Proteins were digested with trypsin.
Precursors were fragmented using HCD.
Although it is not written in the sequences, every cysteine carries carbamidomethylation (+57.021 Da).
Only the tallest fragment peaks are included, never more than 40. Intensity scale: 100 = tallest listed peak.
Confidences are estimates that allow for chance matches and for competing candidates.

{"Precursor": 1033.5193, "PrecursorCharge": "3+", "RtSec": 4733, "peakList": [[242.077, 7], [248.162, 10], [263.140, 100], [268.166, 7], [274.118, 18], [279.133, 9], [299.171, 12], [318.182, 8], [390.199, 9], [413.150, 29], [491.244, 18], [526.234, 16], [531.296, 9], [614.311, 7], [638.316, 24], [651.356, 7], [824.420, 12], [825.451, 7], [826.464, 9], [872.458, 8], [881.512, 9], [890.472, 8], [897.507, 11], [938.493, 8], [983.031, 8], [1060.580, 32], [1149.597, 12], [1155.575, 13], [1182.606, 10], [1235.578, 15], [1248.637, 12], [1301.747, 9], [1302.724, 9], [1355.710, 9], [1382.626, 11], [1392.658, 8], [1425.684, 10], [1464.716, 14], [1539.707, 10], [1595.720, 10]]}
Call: VAFIESLTTADVQGLQENSGTLSVFTNEK
Posterior probability: 0.90
Precursor mass error: -3.1 ppm
Matched intensity: 19%
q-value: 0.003
Measured neutral mass: 3097.536 Da
Ion assignments: 318.182: b3+; 390.199: y3+; 491.244: y4+; 638.316: y5+; 824.420: y7+; 1182.606: y11+; 1425.684: y13+; 1464.716: y27++